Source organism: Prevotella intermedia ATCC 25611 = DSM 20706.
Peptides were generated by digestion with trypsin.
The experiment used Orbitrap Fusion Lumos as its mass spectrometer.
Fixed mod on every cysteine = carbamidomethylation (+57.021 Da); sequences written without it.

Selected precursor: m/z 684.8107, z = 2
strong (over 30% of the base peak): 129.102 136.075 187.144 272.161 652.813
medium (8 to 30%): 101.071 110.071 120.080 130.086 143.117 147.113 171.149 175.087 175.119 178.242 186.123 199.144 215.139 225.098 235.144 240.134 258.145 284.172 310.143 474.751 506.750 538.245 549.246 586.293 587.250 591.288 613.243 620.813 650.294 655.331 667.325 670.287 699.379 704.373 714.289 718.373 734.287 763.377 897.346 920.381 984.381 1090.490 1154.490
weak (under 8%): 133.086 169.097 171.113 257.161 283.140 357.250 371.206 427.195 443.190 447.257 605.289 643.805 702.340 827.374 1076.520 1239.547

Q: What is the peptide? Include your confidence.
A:
  TLGLSYM[Oxidation]NYM[Dioxidation]K - fairly confident

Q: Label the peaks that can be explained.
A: 187.14 is a2, 129.10 is y1-H2O, 136.08 is Y immonium, 652.81 is precursor-CH4SO^2, 272.16 is b3, 215.14 is b2, 984.38 is y7, 147.11 is y1, 1090.49 is y9-CH4SO, 1154.49 is y9, 920.38 is y7-CH4SO, 718.37 is b7-CH4SO, 587.25 is y4, 130.09 is y1-NH3, 734.29 is y5, 310.14 is y2, 670.29 is y5-CH4SO, 240.13 is int(GLS-H2O), 258.15 is int(GLS), 897.35 is y6

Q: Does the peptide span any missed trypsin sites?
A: Count: 0.

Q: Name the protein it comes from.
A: DUF3308 domain-containing protein (CTM58_10210, A0A2M8TQ99), residues 69 to 79; the same sequence is also encoded elsewhere (other genes: 6).

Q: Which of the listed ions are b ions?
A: b2 and b3.

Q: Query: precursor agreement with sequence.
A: Theory gives m/z 684.8123; the error is then -2.4 ppm.